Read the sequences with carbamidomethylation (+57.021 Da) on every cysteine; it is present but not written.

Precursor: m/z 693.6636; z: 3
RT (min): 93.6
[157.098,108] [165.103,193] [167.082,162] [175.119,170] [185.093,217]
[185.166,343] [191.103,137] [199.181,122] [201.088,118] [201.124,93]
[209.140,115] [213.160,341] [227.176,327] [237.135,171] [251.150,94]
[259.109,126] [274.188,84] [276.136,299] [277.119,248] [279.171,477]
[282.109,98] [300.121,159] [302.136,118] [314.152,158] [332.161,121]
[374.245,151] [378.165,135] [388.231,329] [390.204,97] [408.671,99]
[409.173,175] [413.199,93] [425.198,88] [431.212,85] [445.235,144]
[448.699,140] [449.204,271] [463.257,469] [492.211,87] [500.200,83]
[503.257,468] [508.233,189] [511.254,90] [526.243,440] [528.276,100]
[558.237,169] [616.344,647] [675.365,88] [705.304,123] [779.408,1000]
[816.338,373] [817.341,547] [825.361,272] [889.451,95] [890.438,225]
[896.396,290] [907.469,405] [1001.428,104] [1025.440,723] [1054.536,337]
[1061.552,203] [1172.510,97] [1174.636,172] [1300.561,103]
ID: HVGMTPSDAEFQYLDNVR (near certain, 99%)
Modifications: none; Chemical formula: C90H135N25O30S; Precursor error: +7.8 ppm; Explained intensity: 58%; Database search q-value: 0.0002; Protein: FERM domain-containing protein (NEMVEDRAFT_v1g176215, A7T1E3); Location: 173-190; Neutral mass: 2077.969 Da; Residues whose order the peaks leave open: H1-V2, G3-M4, P6-D8
Assigned peaks:
[157.098,108] [internal VG] [165.103,193] [?] [167.082,162] [internal PS-H2O] [175.119,170] [y1] [185.093,217] [internal PS]
[185.166,343] [?] [191.103,137] [?] [199.181,122] [?] [201.088,118] [internal AE] [201.124,93] [?]
[209.140,115] [a2] [213.160,341] [?] [227.176,327] [?] [237.135,171] [b2] [251.150,94] [?]
[259.109,126] [internal EF-H2O] [274.188,84] [y2] [276.136,299] [internal FQ] [277.119,248] [internal EF] [279.171,477] [?]
[282.109,98] [internal PSD-H2O] [300.121,159] [internal PSD] [302.136,118] [?] [314.152,158] [?] [332.161,121] [?]
[374.245,151] [?] [378.165,135] [?] [388.231,329] [y3] [390.204,97] [y6++] [408.671,99] [?]
[409.173,175] [?] [413.199,93] [?] [425.198,88] [b4] [431.212,85] [?] [445.235,144] [y7-H2O++]
[448.699,140] [b9++] [449.204,271] [?] [463.257,469] [?] [492.211,87] [?] [500.200,83] [internal PSDAE]
[503.257,468] [y4] [508.233,189] [b5-H2O] [511.254,90] [?] [526.243,440] [b5] [528.276,100] [?]
[558.237,169] [?] [616.344,647] [y5] [675.365,88] [?] [705.304,123] [?] [779.408,1000] [y6]
[816.338,373] [?] [817.341,547] [?] [825.361,272] [b8] [889.451,95] [y7-H2O] [890.438,225] [y7-NH3]
[896.396,290] [b9] [907.469,405] [y7] [1001.428,104] [?] [1025.440,723] [b10] [1054.536,337] [y8]
[1061.552,203] [?] [1172.510,97] [b11] [1174.636,172] [?] [1300.561,103] [b12]

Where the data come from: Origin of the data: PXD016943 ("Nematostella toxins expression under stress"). This sample is of Nematostella vectensis origin. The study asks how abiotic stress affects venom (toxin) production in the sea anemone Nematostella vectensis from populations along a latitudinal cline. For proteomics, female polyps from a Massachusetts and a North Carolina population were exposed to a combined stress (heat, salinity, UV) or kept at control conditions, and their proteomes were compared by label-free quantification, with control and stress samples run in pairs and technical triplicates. Sample details: material: whole polyps (3 females pooled); strain: North Carolina population; treatment: control (20 °C, normal conditions). For digestion, trypsin was used. Recorded with HCD fragmentation (instrument: Q Exactive).